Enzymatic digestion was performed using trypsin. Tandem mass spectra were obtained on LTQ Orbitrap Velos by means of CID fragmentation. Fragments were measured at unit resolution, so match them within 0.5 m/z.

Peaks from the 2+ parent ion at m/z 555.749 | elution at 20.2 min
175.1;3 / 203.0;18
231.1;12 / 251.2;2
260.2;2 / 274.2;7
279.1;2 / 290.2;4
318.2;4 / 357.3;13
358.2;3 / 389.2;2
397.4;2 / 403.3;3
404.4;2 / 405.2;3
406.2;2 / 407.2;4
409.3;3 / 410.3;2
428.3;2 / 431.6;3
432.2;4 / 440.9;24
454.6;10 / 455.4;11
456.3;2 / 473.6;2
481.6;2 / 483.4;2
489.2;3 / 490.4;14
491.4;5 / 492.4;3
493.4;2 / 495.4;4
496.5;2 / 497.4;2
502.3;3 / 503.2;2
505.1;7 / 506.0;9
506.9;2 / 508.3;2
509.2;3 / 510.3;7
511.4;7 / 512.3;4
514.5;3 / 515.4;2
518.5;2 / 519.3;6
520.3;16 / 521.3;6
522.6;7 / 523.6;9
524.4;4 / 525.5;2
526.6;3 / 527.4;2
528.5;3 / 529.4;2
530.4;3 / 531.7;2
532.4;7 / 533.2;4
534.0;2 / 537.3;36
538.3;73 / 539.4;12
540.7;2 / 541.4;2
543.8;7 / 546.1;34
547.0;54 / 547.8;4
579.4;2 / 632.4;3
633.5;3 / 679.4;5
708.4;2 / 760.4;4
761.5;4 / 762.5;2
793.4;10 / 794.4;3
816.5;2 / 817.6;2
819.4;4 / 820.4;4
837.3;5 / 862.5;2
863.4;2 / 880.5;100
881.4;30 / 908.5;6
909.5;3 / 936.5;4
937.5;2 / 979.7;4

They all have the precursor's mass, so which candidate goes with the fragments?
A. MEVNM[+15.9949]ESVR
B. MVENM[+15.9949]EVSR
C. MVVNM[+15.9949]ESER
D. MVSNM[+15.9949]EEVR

Choose D, MVSNM[+15.9949]EEVR.

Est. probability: 99%
Assignments: 175.1: y1 | 231.1: b2 | 274.2: y2 | 290.2: a3 | 318.2: b3 | 403.3: y3 | 432.2: b4 | 440.9: y7^2 | 490.4: y8^2 | 532.4: y4 | 547.0: parent-18^2 | 679.4: y5 | 708.4: b6 | 793.4: y6 | 794.4: y6 13C | 819.4: b7-18 | 820.4: b7-17 | 837.3: b7 | 862.5: y7-18 | 880.5: y7 | 881.4: y7 13C | 936.5: b8 | 937.5: b8 13C